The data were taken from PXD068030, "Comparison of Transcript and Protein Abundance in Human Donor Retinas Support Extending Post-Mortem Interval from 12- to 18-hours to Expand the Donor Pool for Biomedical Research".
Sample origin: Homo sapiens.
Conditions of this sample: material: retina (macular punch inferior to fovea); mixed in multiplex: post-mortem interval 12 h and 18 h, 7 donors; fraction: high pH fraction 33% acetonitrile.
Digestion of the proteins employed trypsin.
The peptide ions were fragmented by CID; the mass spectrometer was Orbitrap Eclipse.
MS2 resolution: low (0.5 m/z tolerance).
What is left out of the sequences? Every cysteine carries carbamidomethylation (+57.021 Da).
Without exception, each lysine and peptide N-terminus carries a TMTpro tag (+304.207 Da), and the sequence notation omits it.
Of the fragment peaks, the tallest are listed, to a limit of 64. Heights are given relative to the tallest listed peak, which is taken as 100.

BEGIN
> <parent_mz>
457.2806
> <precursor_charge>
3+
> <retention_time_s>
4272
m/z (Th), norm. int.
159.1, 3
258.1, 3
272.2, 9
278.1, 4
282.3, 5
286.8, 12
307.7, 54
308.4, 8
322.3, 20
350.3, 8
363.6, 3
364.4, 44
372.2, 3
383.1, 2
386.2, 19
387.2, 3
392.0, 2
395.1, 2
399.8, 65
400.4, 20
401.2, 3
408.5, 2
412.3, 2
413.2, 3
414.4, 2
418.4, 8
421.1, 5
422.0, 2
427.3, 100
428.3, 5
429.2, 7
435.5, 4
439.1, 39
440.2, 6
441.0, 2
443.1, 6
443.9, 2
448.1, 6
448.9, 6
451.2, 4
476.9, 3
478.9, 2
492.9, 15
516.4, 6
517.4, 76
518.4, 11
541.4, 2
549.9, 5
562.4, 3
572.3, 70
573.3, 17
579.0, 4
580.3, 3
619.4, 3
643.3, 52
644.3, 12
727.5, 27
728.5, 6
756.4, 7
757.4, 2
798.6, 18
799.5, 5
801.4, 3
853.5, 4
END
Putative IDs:
  IVPLAWNPR (very strong)
Modifications: only the fixed ones
Elemental formula: C59[13C]7H105N15[15N]2O14
Calculated monoisotopic mass: 1368.8202 Da
Intensity explained: 78%
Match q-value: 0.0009
Protein match: Contactin-associated protein 1 (CNTNAP1, P78357)
Taxon: Homo sapiens
Measured neutral mass: 1368.820 Da
Order not fixed by the main ion series: P8-R9
Peak annotations: imm. W at 159.1 | y2 at 272.2 | y4++ at 286.8 | b3++ at 307.7 | y5++ at 322.3 | b4++ at 364.4 | y3 at 386.2 | y3 iso1 at 387.2 | b5++ at 399.8 | b1 at 418.4 | y7++ at 427.3 | y8++ at 476.9 | b6++ at 492.9 | b2 at 517.4 | b2 iso1 at 518.4 | b7++ at 549.9 | y4 at 572.3 | y4 iso1 at 573.3 | y5 at 643.3 | y5 iso1 at 644.3 | b4 at 727.5 | b4 iso1 at 728.5 | y6 at 756.4 | y6 iso1 at 757.4 | b5 at 798.6 | b5 iso1 at 799.5 | y7 at 853.5